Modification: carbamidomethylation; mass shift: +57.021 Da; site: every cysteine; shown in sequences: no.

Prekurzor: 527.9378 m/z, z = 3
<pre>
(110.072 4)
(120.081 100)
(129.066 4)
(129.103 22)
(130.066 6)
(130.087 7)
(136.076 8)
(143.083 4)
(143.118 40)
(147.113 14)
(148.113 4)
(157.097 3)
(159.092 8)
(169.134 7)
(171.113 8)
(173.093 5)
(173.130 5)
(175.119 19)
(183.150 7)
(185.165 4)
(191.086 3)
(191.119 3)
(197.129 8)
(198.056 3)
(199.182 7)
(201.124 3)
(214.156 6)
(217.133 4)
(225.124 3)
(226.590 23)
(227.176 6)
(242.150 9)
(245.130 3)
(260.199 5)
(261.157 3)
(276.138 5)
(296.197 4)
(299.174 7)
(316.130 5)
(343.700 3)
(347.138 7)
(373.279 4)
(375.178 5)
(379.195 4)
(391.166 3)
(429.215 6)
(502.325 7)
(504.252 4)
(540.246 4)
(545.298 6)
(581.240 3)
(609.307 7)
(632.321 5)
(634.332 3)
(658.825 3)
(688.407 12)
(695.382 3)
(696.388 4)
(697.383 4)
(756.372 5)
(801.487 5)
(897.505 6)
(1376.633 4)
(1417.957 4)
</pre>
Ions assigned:
147.113 → y1
260.199 → y2
373.279 → y3
502.325 → y4
688.407 → y5
801.487 → y6
347.138 → b3
581.240 → b5
129.103 → y1-H2O
130.087 → y1-NH3
191.086 → a2
136.076 → imm Y
159.092 → imm W
Top candidate: M(ox)AQYAAELWELLK - 99%
Calculated mass: 1580.7909 Da | Error: +0.4 ppm | Bond coverage: 8 of 12 | Residues the ladder does not order: M1-Q3, Y4-A5, A6-E7

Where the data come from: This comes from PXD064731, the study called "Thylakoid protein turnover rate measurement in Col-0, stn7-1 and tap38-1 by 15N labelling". The sample under study is from Arabidopsis thaliana. Sample details: strain: Col-0; genotype: wild type; treatment: 15N metabolic labelling. Peptides were generated by digestion with trypsin. Peptides were fragmented with HCD and the spectra were recorded on Orbitrap Exploris 240.